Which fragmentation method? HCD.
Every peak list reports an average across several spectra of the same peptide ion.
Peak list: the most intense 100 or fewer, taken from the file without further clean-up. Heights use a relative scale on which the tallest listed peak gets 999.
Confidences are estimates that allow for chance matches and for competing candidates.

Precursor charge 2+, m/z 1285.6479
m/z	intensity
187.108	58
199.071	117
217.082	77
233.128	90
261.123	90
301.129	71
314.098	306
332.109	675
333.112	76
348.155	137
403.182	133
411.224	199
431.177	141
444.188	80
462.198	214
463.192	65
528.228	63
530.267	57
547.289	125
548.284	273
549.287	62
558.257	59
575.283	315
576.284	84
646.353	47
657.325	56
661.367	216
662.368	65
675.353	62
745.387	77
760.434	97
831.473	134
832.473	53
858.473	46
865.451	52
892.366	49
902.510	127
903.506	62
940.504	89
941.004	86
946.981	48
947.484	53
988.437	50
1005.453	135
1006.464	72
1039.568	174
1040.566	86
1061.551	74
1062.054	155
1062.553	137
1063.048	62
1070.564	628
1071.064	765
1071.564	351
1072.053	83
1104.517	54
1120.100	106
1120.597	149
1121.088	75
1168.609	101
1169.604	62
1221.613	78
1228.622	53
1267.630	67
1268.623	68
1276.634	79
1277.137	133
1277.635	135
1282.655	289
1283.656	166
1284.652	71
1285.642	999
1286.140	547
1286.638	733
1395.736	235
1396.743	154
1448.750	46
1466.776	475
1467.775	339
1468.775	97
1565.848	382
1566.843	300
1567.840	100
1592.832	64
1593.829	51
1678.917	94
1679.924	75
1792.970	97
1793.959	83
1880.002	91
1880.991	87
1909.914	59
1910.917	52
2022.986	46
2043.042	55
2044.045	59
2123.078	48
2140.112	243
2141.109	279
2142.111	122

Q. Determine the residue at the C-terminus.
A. Lysine, symbol K.

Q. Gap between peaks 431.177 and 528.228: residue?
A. It works out to 97.051, which fits proline (P) (residue mass 97.053).

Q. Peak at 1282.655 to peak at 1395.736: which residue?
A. Gap 113.081: leucine or isoleucine (L/I), residue mass 113.084.

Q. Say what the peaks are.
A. y3 at 411.224, y4 at 548.284, y5 at 661.367, y6 at 760.434, y7 at 831.473, y8 at 902.510, y9 at 1039.568, y10 at 1168.609, y11 at 1282.655, y12 at 1395.736, y13 at 1466.776, y14 at 1565.848, y15 at 1678.917, y16 at 1792.970, y17 at 1880.002, y17(2+) at 940.504, y19 at 2140.112, y19(2+) at 1070.564, y20(2+) at 1120.100, b2 at 217.082, b3 at 332.109, b4 at 431.177, b5 at 528.228, b8 at 892.366, b9 at 1005.453, b10 at 1104.517, b18 at 1909.914, y4-H2O at 530.267, y13-H2O at 1448.750, y19-NH3 at 2123.078, y19-H2O(2+) at 1061.551, y19-NH3(2+) at 1062.054, b2-H2O at 199.071, b3-H2O at 314.098, a4 at 403.182, prec-H2O(2+) at 1276.634, prec(2+) at 1285.642, internal PY-CO at 233.128, internal PY at 261.123, internal HY at 301.129, internal PYS at 348.155, internal PYSN at 462.198, internal PYSNI at 575.283, b3 M+1 at 333.112, y4 M+1 at 549.287, internal PYSNI M+1 at 576.284, y5 M+1 at 662.368, y7 M+1 at 832.473, y8 M+1 at 903.506, y17(2+) M+1 at 941.004, b9 M+1 at 1006.464, y9 M+1 at 1040.566, y19-NH3(2+) M+1 at 1062.553, y19-NH3(2+) M+2 at 1063.048, y19(2+) M+1 at 1071.064, y19(2+) M+2 at 1071.564, y19(2+) M+3 at 1072.053, y20(2+) M+1 at 1120.597, y20(2+) M+2 at 1121.088, y10 M+1 at 1169.604, prec-H2O(2+) M+1 at 1277.137, prec-H2O(2+) M+2 at 1277.635, y11 M+1 at 1283.656, y11 M+2 at 1284.652, prec(2+) M+1 at 1286.140, prec(2+) M+2 at 1286.638, y12 M+1 at 1396.743, y13 M+1 at 1467.775, y13 M+2 at 1468.775, y14 M+1 at 1566.843, y14 M+2 at 1567.840, y15 M+1 at 1679.924, y16 M+1 at 1793.959, y17 M+1 at 1880.991, b18 M+1 at 1910.917, y19 M+1 at 2141.109, y19 M+2 at 2142.111

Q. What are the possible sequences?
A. DTDVPYSNIVALNEHAAVLHYTK (almost certain)

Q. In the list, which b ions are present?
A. b2, b3, b4, b5, b8, b9, b10 and b18.

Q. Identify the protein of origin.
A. Xaa-Pro dipeptidase (pepQ, P21165), residues 209 to 231.

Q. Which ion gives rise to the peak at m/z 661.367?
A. That's y5 at m/z 661.367, in other words the last 5 residues (LHYTK), charge 1+.